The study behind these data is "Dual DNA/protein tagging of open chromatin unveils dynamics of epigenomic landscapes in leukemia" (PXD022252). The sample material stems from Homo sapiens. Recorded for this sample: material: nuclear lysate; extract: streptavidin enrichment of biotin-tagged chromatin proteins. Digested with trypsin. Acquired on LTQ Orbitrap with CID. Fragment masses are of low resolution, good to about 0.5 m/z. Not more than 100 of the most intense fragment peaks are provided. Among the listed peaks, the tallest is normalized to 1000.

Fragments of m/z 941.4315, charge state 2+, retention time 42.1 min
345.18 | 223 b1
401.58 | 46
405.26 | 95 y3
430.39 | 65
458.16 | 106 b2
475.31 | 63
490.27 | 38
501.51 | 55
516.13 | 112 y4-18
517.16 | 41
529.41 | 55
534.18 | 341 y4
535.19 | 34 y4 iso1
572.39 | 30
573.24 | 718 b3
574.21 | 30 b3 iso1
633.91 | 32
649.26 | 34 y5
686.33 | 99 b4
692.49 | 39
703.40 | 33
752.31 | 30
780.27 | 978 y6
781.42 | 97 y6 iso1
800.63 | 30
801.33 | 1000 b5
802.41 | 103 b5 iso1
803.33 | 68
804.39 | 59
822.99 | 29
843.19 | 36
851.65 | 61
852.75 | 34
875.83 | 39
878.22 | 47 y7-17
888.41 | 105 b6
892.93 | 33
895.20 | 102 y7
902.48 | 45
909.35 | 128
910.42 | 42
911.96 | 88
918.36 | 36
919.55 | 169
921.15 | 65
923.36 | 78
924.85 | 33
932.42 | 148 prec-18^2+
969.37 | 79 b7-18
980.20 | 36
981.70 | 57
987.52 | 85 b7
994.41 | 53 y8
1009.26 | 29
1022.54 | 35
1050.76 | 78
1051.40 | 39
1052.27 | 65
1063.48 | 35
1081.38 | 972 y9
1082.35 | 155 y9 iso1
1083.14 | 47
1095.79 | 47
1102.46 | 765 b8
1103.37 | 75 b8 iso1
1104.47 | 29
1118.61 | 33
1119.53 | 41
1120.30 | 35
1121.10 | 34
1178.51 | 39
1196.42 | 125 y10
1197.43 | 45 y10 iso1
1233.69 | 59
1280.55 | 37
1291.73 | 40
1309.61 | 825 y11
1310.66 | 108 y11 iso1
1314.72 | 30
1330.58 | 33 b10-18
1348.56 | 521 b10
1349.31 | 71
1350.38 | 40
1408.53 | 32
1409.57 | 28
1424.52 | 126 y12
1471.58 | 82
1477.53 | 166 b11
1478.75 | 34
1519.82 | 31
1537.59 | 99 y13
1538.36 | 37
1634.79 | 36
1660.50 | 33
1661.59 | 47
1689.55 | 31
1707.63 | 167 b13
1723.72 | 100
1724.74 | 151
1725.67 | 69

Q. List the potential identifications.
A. [+229.1629]-DIDLDSVDMDETER (confident)

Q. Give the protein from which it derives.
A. Protein FAM193A (FAM193A, P78312), residues 1215 to 1228.

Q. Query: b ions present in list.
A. b1, b2, b3, b4, b5, b6, b7, b8, b10, b11 and b13.